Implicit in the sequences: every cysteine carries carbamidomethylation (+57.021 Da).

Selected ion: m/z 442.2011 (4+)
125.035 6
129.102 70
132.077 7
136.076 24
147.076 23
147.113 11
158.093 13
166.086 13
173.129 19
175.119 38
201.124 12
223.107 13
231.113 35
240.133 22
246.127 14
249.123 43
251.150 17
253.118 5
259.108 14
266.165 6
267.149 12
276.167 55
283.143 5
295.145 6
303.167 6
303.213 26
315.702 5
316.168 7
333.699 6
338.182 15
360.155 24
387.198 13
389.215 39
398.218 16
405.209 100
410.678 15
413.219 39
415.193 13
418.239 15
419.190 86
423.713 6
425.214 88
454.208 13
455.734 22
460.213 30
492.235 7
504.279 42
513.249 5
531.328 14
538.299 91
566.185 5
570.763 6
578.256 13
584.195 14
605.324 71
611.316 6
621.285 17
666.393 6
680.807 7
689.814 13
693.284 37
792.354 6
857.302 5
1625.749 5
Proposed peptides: {"NCIHTDDDEKISYR": "99%"}
Mods: only the fixed ones | Molecular formula: C72H112N22O28S | Calculated mass: 1764.7737 Da | Explained intensity: 30% | Protein match: Sulfide:quinone oxidoreductase, mitochondrial (SQOR, Q9Y6N5) | Position in protein: 126-139 | Neutral mass: 1764.775 Da
Peaks accounted for: 538.30 y4 | 425.21 y3 | 389.22 y6-H2O++ | 175.12 y1 | 460.21 y11+++ | 136.08 imm. Y | 455.73 y7++ | 621.29 y10++ | 398.22 y6++ | 338.18 y2 | 689.81 y11++ | 158.09 y1-NH3 | 680.81 y11-H2O++ | 570.76 y9++ | 333.70 y5++ | 666.39 y5 | 513.25 y8++

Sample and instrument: Derived from Homo sapiens. Sample details: material: peripheral blood mononuclear cell nuclear extract; treatment: none (nuclear proteome); extract: nuclear extract, FASP digest; method: label-free, SAX fractionation; fraction: SAX pH 8. Peptides were generated by digestion with trypsin. Fragmentation used: HCD.